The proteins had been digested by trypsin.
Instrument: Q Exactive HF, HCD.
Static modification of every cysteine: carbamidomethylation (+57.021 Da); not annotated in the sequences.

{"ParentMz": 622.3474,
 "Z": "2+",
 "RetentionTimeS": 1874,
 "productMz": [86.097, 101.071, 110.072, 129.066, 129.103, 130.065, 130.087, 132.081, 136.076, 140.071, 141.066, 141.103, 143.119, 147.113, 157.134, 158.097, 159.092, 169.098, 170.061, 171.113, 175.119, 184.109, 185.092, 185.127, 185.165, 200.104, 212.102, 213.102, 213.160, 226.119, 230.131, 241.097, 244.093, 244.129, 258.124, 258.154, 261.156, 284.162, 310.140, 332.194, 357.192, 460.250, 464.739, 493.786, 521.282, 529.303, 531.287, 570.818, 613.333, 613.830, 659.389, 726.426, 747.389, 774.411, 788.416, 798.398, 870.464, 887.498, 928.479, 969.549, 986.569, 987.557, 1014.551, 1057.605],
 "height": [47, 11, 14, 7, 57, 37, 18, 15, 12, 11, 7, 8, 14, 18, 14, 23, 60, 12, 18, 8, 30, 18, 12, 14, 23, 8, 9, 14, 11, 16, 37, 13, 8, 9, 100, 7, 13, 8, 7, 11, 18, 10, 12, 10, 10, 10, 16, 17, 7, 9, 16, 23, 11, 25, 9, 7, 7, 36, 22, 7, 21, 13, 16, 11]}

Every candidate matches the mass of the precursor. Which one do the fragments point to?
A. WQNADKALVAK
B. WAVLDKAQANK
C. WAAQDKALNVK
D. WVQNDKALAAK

Answer: B, WAVLDKAQANK. Match counts for b and y ions: 3 for A, 14 for B, 6 for C and 3 for D.

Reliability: 99%
Assigned peaks:
mz,ion
258.124,b(2)+
159.092,immonium W
129.103,y(1)-H2O+
86.097,immonium L/I
230.131,a(2)+
887.498,y(8)+
774.411,y(7)+
185.165,internal VL-CO
986.569,y(9)+
357.192,b(3)+
147.113,y(1)+
130.087,y(1)-NH3+
659.389,y(6)+
531.287,y(5)+
143.119,internal AV-CO
261.156,y(2)+
1057.605,y(10)+
332.194,y(3)+
101.071,immonium Q
213.160,internal VL
529.303,y(10)++
493.786,y(9)++
460.250,y(4)+
613.830,precursor-NH3++
244.129,y(2)-NH3+
200.104,internal AQ
171.113,internal AV
870.464,y(8)-NH3+
969.549,y(9)-NH3+
613.333,precursor-H2O++